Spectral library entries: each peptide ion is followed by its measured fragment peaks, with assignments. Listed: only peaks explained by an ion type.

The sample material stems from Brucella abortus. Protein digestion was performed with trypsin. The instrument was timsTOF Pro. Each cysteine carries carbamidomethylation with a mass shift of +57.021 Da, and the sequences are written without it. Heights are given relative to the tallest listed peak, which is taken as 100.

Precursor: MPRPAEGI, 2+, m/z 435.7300
254.162 20 internal PR
300.155 7 y3-H2O
367.194 4 b3-H2O
371.195 6 y4-H2O
385.203 19 b3
427.216 6 precursor-NH3++
486.262 10 y5
642.359 19 y6
654.338 31 a6
682.337 80 b6
711.363 5 a7
721.395 4 y7-H2O
722.390 4 y7-NH3
739.358 45 b7
739.410 100 y7
Estimated probability: 99%

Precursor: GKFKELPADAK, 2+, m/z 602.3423
315.180 5 b3-H2O
333.174 4 y3
333.193 5 b3
461.287 2 b4
484.767 2 b9-H2O++
501.265 10 y5
572.323 4 b5-H2O
573.829 2 y10++
593.331 8 precursor-H2O++
614.351 11 y6
703.413 13 b6
725.377 2 y7-H2O
743.395 6 y7
986.529 11 b9
1018.558 3 y9
1019.565 3 y9 iso1
1203.676 100 precursor
Estimated probability: 99%

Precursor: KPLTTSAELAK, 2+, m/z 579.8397
226.153 3 b2
294.180 1 internal PLT-H2O
312.194 1 internal PLT
321.229 2 b3-H2O
331.233 3 y3
339.240 5 b3
361.171 1 internal TTSA
422.275 1 b4-H2O
460.280 2 y4
462.260 2 b9-H2O++
471.272 2 b9++
506.793 6 b10++
571.312 10 internal PLTTSA
610.354 1 b6-H2O
618.341 7 y6
699.398 2 b7
702.357 1 y7-NH3
719.395 12 y7
820.440 17 y8
828.445 11 b8
913.536 2 a9
923.504 3 b9-H2O
933.536 7 y9
941.526 3 b9
994.562 2 b10-H2O
1012.575 6 b10
1030.580 47 y10
1158.674 100 precursor
Estimated probability: 99%